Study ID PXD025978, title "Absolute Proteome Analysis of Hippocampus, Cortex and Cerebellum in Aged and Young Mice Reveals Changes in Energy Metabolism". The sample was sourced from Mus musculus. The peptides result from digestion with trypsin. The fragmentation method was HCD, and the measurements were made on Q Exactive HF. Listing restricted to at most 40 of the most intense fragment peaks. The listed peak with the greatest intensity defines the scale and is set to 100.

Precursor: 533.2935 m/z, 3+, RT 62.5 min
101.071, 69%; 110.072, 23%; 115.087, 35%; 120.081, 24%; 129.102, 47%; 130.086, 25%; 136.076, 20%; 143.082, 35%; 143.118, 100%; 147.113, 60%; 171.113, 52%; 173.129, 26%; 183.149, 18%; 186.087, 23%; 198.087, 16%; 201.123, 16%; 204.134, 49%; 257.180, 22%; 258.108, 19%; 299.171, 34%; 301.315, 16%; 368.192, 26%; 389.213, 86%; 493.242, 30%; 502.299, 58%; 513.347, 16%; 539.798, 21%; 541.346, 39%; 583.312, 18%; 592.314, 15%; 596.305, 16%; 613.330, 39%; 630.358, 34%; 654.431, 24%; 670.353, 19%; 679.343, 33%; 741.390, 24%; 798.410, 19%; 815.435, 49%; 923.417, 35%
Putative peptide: AVQSIGNLGQQLGQGK
Conf.: 0.99
Calculated mass: 1596.8584 Da
Bonds covered: 9 of 15
Protein match: RasGAP-activating-like protein 1 (Rasal1, Q9Z268)
Position in protein: 504-519
Residues the ladder does not order: A1-V2, S4-N7, G9-Q10, G13-Q14
Peak annotations: 101.071 Imm-Q | 129.102 y1-H2O | 130.086 y1-NH3 | 143.118 a2 | 147.113 y1 | 171.113 b2 | 173.129 int(SI-CO) | 186.087 int(GQ) | 201.123 int(SI) | 204.134 y2 | 299.171 b3 | 368.192 b4-H2O | 389.213 y4 | 502.299 y5 | 613.330 y6-NH3 | 630.358 y6 | 670.353 b7 | 741.390 y7-NH3 | 798.410 y8-NH3 | 815.435 y8